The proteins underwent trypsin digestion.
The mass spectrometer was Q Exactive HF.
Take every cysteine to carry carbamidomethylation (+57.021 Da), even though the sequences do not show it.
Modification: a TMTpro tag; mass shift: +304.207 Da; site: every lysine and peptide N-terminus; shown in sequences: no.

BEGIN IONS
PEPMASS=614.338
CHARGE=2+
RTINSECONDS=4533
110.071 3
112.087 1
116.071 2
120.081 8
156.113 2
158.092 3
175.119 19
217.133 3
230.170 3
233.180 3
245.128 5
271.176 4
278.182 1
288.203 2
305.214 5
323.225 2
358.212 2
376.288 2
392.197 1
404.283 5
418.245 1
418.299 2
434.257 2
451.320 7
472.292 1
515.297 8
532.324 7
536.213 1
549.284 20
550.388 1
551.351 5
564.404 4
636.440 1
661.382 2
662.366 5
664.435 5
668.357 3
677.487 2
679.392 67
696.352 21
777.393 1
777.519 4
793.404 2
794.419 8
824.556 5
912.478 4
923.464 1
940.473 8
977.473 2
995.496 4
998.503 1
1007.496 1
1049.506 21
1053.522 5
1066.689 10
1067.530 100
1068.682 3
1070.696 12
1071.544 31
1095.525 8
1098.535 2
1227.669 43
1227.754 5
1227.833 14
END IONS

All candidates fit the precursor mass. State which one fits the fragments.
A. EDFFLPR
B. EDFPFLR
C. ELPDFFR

The answer is B. b and y ions matched: 7 for A, 10 for B and 3 for C.

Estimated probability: 99%
Peak assignments: imm(R-NH3) = 112.087 | imm(F) = 120.081 | y1-NH3+ = 158.092 | y1+ = 175.119 | y2-NH3+ = 271.176 | y2+ = 288.203 | intact tag = 305.214 | int. PFL = 358.212 | int. FPF = 392.197 | y3-NH3+ = 418.245 | b1+ = 434.257 | y4-NH3+ = 515.297 | y4+ = 532.324 | b2+ = 549.284 | y5-NH3+ = 662.366 | a3+ = 668.357 | y5+ = 679.392 | b3+ = 696.352 | y6-NH3+ = 777.393 | b4+ = 793.404 | y6+ = 794.419 | a5+ = 912.478 | b5+ = 940.473 | precursor+ = 1227.669